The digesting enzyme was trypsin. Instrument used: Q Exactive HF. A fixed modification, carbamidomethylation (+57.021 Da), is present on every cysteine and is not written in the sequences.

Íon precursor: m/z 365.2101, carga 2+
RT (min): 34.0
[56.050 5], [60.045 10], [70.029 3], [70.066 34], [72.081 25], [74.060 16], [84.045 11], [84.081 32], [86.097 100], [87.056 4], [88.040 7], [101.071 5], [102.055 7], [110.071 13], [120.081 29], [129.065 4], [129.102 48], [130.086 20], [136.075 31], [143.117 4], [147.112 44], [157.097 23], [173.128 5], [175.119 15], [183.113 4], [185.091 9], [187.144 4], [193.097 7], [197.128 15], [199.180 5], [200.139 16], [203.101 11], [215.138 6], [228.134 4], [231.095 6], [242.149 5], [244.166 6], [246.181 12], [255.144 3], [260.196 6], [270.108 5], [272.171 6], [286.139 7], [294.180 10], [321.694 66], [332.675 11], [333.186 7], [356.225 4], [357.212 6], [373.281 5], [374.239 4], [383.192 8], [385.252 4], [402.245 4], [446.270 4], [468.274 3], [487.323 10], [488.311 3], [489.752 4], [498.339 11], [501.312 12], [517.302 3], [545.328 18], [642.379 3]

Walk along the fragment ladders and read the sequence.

With m/z 365.2101 and charge 2+, the precursor has a neutral mass of 728.406 Da.

With water plus a proton (19.018) as the starting point, the y ladder from the C-terminus reads:
y1 147.112: +128.094 = K
y2 260.196: +113.084 = L/I
y3 373.281: +113.085 = L/I
y4 488.311: +115.030 = D
y5 545.328: +57.017 = G
y6 642.379: +97.051 = P
Subtracting the last y ion from MH+: 87.03 = S

Record: peptide SPGDLLK, matched; mass 728.407 Da, calculated. The ladders do not distinguish L from I.

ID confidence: 99%
Labelled peaks: Imm-L/I at 86.097, y6 2+ at 321.694, y1-H2O at 129.102, y1 at 147.112, Imm-P at 70.066, Imm-K-NH3 at 84.081, a2 at 157.097, y1-NH3 at 130.086, y5 at 545.328, a1 at 60.045, b2 at 185.091, int(PGDL) at 383.192, Imm-D at 88.040, int(GDL) at 286.139, y2 at 260.196, y3 at 373.281, int(PGD) at 270.108, y4 at 488.311, y6 at 642.379